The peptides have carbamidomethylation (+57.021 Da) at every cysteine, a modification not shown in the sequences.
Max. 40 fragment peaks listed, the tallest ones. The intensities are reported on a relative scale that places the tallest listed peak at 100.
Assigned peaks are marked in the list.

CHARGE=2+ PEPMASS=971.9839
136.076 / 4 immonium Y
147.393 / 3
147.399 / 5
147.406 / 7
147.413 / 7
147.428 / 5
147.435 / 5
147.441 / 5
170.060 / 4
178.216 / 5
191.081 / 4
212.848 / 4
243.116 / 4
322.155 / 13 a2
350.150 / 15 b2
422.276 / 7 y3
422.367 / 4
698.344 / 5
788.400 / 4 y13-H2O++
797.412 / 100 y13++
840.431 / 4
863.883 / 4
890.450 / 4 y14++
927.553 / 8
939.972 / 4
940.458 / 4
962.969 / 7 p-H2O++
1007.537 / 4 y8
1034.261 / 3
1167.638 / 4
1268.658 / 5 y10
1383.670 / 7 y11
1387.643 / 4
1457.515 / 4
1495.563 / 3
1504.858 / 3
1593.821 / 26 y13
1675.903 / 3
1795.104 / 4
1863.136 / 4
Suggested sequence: YWPIDNFDELDIKFK, fairly high, 90%
Chemical formula: C94H131N19O26
Precursor mass error: +1.0 ppm
Share of listed intensity explained: 62%
Bonds covered: 6 of 14
Observed mass: 1941.953 Da

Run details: Fragmented using HCD. The peptides are synthetic standards.